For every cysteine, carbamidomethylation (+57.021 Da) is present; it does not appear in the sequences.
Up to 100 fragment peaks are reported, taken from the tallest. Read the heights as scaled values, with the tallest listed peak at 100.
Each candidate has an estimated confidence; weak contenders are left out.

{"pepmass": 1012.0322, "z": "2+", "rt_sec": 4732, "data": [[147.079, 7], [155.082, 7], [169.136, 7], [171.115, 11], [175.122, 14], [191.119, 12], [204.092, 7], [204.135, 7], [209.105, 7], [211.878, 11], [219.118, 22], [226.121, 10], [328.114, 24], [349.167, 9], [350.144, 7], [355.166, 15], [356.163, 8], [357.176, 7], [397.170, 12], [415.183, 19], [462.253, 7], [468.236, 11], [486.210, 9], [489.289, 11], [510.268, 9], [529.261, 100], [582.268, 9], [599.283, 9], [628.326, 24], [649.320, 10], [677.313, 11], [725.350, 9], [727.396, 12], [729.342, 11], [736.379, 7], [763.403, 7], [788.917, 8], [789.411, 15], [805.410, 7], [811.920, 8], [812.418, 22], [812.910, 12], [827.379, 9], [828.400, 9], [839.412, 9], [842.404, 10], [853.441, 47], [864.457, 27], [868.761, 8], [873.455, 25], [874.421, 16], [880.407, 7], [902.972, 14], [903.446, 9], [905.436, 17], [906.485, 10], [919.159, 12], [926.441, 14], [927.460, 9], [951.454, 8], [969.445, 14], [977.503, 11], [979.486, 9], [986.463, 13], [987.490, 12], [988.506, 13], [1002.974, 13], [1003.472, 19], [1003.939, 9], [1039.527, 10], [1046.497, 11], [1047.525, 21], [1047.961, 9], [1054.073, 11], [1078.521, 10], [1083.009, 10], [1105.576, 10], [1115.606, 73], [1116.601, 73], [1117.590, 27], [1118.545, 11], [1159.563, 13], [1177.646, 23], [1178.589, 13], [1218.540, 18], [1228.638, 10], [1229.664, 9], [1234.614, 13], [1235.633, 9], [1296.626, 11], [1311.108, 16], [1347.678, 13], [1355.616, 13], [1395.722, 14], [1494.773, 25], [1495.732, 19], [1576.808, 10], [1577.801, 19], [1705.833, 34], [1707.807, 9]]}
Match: AFVPTCIEQIHVVPPCR, confident
Modified residues: only the fixed ones | Calculated monoisotopic mass: 2022.0179 Da | Matched intensity: 28% | Bond coverage: 10 of 16 | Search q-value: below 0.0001 | Observed mass: 2022.050 Da | Order not shown by the fragments: A1-F2, P4-I7, P14-C16
Peaks accounted for:
m/z 175.122: y1+
m/z 529.261: y4+
m/z 628.326: y5+
m/z 727.396: y6+
m/z 864.457: y7+
m/z 1105.576: y9+
m/z 1234.614: y10+
m/z 1705.833: y14+
m/z 853.441: y14++
m/z 902.972: y15++
m/z 789.411: b7+
m/z 1046.497: b9+
m/z 1159.563: b10+
m/z 1296.626: b11+
m/z 1395.722: b12+
m/z 1494.773: b13+
m/z 415.183: y3-NH3+
m/z 191.119: a2+
Probable co-eluting peptide: QEPQEINFPDDLPGSNTAAPVQETLHGCQPVTQEDGK, 4+, precursor 1012.49. Ions: y2+ 204.135, y6+ 677.313, b6+ 725.350, b8+ 986.463, y11+ 1218.540

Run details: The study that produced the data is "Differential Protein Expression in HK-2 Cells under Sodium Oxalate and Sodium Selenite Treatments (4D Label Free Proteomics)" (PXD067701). Sample: Homo sapiens. The peptides come from proteins digested with trypsin. The peptide ions were fragmented by HCD; the mass spectrometer was Q Exactive.